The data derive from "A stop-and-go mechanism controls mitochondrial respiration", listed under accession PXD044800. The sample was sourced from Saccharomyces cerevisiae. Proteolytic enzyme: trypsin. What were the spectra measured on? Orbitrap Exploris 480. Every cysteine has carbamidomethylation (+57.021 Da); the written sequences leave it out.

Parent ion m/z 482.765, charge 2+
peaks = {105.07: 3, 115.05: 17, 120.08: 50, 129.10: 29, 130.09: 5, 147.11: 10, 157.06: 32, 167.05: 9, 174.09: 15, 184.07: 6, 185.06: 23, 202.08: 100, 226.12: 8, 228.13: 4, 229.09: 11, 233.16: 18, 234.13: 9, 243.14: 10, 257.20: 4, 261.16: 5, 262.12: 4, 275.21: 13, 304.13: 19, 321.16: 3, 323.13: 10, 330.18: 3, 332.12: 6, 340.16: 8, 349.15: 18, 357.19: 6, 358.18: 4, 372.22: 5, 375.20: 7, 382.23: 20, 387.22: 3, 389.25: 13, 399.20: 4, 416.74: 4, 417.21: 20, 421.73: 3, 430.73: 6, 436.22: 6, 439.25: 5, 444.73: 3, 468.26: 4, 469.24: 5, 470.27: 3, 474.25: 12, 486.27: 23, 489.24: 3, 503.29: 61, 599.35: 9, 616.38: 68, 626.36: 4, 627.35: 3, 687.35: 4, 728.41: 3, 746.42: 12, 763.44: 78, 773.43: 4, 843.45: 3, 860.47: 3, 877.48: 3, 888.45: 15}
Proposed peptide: SNFINNKK
Confidence in the match: very strong, 99%
Bonds covered: 7 of 7; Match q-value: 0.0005; Source protein: Mitochondrial inner membrane protein OXA1 (OXA1, P39952); Protein's organism: Saccharomyces cerevisiae; Precursor neutral mass: 963.515 Da; Residues the ladder does not order: none
Identified fragments: 120.08: Imm-F; 129.10: y1-H2O; 130.09: y1-NH3; 147.11: y1; 174.09: a2; 184.07: b2-H2O; 185.06: b2-NH3; 202.08: b2; 228.13: internal IN; 229.09: internal NN; 233.16: internal FI-CO; 234.13: internal NF-CO; 243.14: internal NK; 257.20: y2-H2O; 261.16: internal FI; 262.12: internal NF; 275.21: y2; 321.16: a3; 332.12: b3-NH3; 349.15: b3; 357.19: internal NNK; 372.22: y3-NH3; 382.23: y6(2+); 389.25: y3; 430.73: y7-NH3(2+); 439.25: y7(2+); 470.27: internal INNK; 474.25: parent-NH3(2+); 486.27: y4-NH3; 489.24: internal NFIN; 503.29: y4; 599.35: y5-NH3; 616.38: y5; 746.42: y6-NH3; 763.44: y6; 877.48: y7